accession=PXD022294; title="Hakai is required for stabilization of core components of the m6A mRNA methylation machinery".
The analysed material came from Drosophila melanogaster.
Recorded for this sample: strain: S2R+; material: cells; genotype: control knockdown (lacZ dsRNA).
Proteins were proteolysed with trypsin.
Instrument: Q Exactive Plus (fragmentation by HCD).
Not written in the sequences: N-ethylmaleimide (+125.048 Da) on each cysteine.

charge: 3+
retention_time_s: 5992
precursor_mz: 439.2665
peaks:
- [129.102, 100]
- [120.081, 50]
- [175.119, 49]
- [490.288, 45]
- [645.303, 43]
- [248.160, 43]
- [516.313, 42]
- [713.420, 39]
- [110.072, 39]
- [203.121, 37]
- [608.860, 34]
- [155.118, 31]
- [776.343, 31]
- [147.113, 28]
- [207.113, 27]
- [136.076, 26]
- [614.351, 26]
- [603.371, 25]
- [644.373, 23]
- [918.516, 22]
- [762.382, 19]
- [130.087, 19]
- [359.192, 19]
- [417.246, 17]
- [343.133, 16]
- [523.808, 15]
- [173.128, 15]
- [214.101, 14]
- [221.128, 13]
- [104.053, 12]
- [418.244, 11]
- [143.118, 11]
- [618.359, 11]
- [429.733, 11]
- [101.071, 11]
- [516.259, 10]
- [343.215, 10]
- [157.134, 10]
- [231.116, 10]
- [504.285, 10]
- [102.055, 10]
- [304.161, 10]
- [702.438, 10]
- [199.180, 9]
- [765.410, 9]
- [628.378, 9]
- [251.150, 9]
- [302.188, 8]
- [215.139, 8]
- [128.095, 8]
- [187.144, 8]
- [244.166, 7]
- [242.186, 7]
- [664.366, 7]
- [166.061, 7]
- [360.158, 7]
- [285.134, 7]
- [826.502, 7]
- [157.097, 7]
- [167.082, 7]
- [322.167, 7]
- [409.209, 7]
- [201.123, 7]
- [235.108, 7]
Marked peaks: 147.113 is y1, 248.160 is y2, 490.288 is y4, 603.371 is y5, 302.188 is y5++, 702.438 is y6, 918.516 is y8, 523.808 is y9++, 608.860 is y11++, 157.097 is b2, 614.351 is b6, 713.420 is b7, 826.502 is b8, 130.087 is y1-NH3, 359.192 is y3-H2O, 129.102 is a2, 242.186 is a3, 102.055 is E immonium
Possible identities:
  VGLKSEVILETK, probability 0.99
PTMs: none
Monoisotopic mass: 1314.7759 Da
Bond coverage: 9 of 11
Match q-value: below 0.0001
Protein match: Nuclear pore complex protein Nup214 (Nup214, Q9W1X4)
Taxon: Drosophila melanogaster